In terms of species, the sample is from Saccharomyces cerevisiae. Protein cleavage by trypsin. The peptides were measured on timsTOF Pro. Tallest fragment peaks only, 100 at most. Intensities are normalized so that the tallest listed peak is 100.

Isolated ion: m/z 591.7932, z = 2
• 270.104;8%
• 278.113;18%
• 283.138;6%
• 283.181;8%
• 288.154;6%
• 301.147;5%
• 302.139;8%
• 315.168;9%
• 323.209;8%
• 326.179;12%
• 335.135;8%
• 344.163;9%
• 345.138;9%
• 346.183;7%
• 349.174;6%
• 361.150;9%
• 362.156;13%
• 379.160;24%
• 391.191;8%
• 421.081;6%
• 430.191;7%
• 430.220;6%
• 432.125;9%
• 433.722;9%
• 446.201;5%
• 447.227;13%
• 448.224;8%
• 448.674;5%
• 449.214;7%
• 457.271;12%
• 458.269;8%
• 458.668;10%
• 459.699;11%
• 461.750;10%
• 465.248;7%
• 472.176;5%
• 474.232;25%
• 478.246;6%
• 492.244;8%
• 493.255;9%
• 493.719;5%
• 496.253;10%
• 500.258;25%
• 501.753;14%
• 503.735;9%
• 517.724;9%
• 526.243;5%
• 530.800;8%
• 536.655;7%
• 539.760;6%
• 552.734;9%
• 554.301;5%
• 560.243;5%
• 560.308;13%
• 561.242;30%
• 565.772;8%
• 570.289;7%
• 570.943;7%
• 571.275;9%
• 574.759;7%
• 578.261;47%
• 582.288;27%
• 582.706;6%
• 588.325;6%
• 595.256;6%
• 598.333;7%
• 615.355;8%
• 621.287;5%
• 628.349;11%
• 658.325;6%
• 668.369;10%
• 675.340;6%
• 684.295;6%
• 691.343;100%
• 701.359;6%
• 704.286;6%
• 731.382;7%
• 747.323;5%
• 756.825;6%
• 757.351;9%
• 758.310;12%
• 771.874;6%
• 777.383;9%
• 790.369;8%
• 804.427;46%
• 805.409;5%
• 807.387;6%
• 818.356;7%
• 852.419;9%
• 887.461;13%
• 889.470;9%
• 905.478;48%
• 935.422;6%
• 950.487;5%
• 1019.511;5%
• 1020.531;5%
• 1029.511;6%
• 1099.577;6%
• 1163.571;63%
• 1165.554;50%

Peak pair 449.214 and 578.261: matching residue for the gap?
With a residue mass of 129.043, glutamate (E) matches the gap of 129.047.

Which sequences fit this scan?
YNTLIEMNGK
How sure: very strong, 99%

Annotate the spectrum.
  449.214 y4
  578.261 y5
  691.343 y6
  804.427 y7
  905.478 y8
  1019.511 y9
  278.113 b2
  379.160 b3
  492.244 b4
  301.147 y3-NH3
  560.243 y5-H2O
  887.461 y8-H2O
  501.753 y9-NH3^2
  361.150 b3-H2O
  474.232 b4-H2O